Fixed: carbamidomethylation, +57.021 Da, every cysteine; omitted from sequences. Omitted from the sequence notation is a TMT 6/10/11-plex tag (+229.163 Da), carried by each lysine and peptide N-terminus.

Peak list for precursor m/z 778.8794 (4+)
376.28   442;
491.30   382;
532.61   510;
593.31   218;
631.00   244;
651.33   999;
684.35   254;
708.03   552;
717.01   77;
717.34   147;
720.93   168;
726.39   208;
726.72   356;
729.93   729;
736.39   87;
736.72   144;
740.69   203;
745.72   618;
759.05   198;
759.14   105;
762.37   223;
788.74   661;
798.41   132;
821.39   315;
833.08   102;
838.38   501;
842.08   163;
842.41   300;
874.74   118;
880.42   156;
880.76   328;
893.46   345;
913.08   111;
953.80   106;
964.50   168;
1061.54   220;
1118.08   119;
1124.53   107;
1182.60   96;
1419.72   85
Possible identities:
  YNESDKREDIS(ph)LCALECDK | 0.99
Mods: phosphorylation on S11; Molecular formula: C119[13C]12H214N30[15N]3O47PS2; Theoretical neutral mass: 3111.4863 Da; Precursor mass error: +0.7 ppm; Explained intensity: 50%; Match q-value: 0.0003; Residues the ladder does not order: Y1-D5, K6-D9, I10-L12, L15-E16
Fragment ions:
| m/z | ion |
|---|---|
| 376.28 | y(1)+ |
| 491.30 | y(2)+ |
| 532.61 | b(9)+++ |
| 651.33 | y(3)+ |
| 717.01 | b(13)+++ |
| 717.34 | b(13)+++ 13C |
| 740.69 | b(14)+++ |
| 759.05 | y(14)+++ |
| 762.37 | y(4)-H2O+ |
| 798.41 | b(9)++ |
| 821.39 | b(16)+++ |
| 838.38 | b(5)+ |
| 874.74 | b(17)+++ |
| 893.46 | y(5)+ |
| 913.08 | b(18)+++ |
| 964.50 | y(6)+ |
| 1061.54 | b(14)-H3PO4++ |
| 1118.08 | b(15)-H3PO4++ |
| 1124.53 | y(7)+ |
| 1182.60 | b(16)-H3PO4++ |
| 1419.72 | y(10)-H3PO4+ |

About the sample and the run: The sample originates from Plasmodium falciparum 3D7. Sample details: strain: 3D7 DiCre PP7-HA:loxP; material: schizonts (saponin-lysed parasite pellet); medium: RPMI 1640 with Albumax II in human erythrocytes; extract: SMOAC phosphopeptide enrichment, basic reversed-phase fractionation; tmt channels: vehicle (DMSO) vs rapamycin-induced PP7 disruption, 5 each; fraction: fraction 4. Protease: trypsin. The mass spectrometer used was Orbitrap Eclipse, with CID as the fragmentation method.